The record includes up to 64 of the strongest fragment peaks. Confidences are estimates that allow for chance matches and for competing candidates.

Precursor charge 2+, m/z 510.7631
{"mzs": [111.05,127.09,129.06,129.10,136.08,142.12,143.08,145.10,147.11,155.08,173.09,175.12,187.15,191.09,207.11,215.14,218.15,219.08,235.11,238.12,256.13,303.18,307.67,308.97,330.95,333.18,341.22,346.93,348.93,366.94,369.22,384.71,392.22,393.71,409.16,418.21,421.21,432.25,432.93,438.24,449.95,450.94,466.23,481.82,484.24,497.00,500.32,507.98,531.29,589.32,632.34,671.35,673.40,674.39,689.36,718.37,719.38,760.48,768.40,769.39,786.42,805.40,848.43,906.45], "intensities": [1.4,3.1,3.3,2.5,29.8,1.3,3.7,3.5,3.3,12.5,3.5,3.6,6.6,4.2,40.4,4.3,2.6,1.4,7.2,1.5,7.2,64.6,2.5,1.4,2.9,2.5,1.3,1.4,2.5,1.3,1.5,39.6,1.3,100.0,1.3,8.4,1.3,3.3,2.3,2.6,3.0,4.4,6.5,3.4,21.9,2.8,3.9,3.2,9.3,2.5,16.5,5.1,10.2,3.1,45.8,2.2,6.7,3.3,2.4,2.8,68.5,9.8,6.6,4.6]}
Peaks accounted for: 175.12 (y1); 303.18 (y2); 418.21 (y3); 531.29 (y4); 632.34 (y5); 689.36 (y6); 786.42 (y7); 393.71 (y7^2+); 235.11 (b2); 307.67 (y5-18^2+); 671.35 (y6-18); 768.40 (y7-18); 769.39 (y7-17); 384.71 (y7-18^2+); 207.11 (a2); 127.09 (internal-PG-28); 155.08 (internal-PG); 187.15 (internal-TI-28); 215.14 (internal-TI); 238.12 (internal-PGT-18); 256.13 (internal-PGT); 369.22 (internal-PGTI); 484.24 (internal-PGTID); 136.08 (imm. Y)
Candidates, best first:
1. AYPGTIDQR - 0.99
Chemical formula: C44H69N13O15; Matched intensity: 79%; Bond coverage: 7 of 8; Protein's organism: Homo sapiens; Measured neutral mass: 1019.512 Da; Order not fixed by the main ion series: A1-Y2

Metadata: Derived from Homo sapiens. The proteins were cleaved with trypsin. The experiment used HCD for fragmentation.